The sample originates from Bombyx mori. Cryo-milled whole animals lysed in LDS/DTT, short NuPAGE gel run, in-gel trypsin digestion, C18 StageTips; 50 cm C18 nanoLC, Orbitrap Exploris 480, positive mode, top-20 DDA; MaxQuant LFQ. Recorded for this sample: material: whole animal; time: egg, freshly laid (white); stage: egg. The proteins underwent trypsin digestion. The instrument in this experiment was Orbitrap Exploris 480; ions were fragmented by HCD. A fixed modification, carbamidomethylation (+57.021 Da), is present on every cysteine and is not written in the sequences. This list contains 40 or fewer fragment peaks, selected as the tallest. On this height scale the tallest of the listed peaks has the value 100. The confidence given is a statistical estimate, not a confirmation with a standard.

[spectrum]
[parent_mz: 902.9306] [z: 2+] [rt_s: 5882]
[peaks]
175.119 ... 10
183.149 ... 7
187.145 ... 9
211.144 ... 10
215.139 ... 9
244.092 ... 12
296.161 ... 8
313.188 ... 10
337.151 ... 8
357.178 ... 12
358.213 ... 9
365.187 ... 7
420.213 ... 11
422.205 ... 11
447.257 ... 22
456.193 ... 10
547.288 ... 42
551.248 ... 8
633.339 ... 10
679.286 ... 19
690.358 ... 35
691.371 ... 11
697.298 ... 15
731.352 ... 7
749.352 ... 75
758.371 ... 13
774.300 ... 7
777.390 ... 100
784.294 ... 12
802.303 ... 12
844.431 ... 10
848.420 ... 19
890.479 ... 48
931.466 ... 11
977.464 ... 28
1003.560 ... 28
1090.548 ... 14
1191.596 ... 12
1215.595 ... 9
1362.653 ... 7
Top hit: [Gln->pyro-Glu]-QALCGTTIEVPTMSGEK - very strong
PTMs: cyclisation to pyroglutamate on the N-terminus
Observed mass: 1803.847 Da
Order not fixed by the main ion series: Q1-L3, G5-T6, P11-T12, S14-K17
Identified fragments: 749.352 [y7]; 977.464 [y9]; 848.420 [y8]; 697.298 [b7-H2O]; 1090.548 [y10]; 1191.596 [y11]; 420.213 [y4]; 456.193 [b4]; 551.248 [y5]; 296.161 [b3]
Another precursor seems to contribute: AAGLEFTENLPDIEER [z=2] - 175.119 [y1]; 313.188 [b4]; 758.371 [y6]; 1215.595 [y10]; 1362.653 [y11]